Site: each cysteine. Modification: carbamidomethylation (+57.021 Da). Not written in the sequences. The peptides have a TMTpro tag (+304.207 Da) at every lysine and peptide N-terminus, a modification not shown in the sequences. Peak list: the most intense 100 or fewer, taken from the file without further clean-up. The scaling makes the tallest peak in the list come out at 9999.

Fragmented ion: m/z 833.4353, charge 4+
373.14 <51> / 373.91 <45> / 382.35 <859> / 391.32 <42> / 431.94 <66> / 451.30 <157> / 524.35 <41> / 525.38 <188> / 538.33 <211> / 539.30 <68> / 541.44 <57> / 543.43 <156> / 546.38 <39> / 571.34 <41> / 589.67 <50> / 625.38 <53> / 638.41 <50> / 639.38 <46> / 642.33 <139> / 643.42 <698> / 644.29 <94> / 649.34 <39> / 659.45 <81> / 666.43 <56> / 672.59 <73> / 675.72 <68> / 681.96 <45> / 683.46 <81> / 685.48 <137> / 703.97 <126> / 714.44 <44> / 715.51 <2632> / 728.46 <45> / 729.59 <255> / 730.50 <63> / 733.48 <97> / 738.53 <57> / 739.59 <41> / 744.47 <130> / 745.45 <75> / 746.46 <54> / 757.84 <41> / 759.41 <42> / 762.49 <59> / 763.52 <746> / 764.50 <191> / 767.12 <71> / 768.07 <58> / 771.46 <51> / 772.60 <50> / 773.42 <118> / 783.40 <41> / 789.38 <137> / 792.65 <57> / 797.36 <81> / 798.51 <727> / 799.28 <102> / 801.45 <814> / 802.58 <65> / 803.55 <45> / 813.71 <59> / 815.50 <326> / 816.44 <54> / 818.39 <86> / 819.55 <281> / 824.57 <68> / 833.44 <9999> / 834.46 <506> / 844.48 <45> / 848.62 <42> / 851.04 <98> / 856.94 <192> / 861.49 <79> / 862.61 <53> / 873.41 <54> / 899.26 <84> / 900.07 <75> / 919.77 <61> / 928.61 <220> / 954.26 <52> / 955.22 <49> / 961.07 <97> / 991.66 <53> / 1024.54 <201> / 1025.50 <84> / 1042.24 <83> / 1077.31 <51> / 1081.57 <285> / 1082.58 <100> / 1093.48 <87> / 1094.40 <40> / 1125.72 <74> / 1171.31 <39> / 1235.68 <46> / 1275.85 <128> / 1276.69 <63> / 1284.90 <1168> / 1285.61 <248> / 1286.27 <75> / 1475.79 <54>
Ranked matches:
1. QLLSDYGPPSLGYTQGTGNSQVPQSK | 90%
PTMs: only the fixed ones
Bonds covered: 11 of 25
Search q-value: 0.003
Taxon: Homo sapiens
Order not fixed by the main ion series: Q1-L3, S4-D5, P8-L11, G12-Y13, T14-G16, T17-V22
Peak assignments:
451.30	y1+ +K
538.33	y2+ +S
666.43	y3+ +Q
763.52	y4+ +P
382.35	y4++
818.39	y13++
928.61	y15++ +GY
1125.72	y19++
659.45	b3+ +QLL
861.49	b5+ +SD
1024.54	b6+ +Y
1081.57	b7+ +G
1475.79	b11+
991.66	b16++
1284.90	b22++
539.30	y2+ isotope
764.50	y4+ isotope
1025.50	b6+ isotope
1082.58	b7+ isotope

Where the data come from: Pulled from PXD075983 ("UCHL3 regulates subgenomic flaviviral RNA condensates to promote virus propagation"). The sample is from Homo sapiens. Conditions of this sample: strain: HEK293; material: streptavidin pulldown of cell lysate; extract: biotinylated proteins (BASU proximity labelling, streptavidin enrichment); mixed conditions: ZIKV sfRNA-BoxB or control RNA motif, Zika virus or mock infection. Proteolytic enzyme: trypsin. Measured on Q Exactive HF (CID). Fragments were measured at unit resolution, so match them within 0.5 m/z.